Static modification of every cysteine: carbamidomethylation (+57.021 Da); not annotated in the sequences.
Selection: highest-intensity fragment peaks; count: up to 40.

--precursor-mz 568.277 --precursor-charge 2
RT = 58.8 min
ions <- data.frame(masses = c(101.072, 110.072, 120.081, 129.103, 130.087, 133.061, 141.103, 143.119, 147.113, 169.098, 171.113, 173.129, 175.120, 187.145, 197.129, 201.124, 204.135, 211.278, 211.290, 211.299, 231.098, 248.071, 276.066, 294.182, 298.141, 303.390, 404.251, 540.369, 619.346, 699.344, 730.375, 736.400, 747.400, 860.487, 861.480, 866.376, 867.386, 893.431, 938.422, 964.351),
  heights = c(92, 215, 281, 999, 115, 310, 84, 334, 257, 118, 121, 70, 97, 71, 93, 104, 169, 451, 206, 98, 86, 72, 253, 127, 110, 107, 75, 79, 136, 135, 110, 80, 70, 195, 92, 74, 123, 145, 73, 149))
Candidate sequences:
- DCLQNTSIGK 99%
PTMs: only the fixed ones
Elemental formula: C45H78N14O18S
Monoisotopic mass: 1134.5339 Da
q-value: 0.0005
From protein: Su(P) protein (mPges2, O77287)
Taxon: Drosophila melanogaster
Neutral mass: 1134.539 Da
What each peak is:
imm(Q) 101.072
y1-H2O+ 129.103
y1-NH3+ 130.087
y1+ 147.113
y2+ 204.135
a2+ 248.071
b2+ 276.066
y4+ 404.251
y6+ 619.346
y7-NH3+ 730.375
y7+ 747.400
y8+ 860.487

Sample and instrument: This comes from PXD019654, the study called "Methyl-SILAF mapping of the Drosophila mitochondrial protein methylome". Sample: Drosophila melanogaster. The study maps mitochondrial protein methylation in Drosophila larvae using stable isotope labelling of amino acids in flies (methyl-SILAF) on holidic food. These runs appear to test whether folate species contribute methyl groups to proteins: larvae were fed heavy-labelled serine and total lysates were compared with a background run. Digestion protease: trypsin. Fragmentation mode: HCD.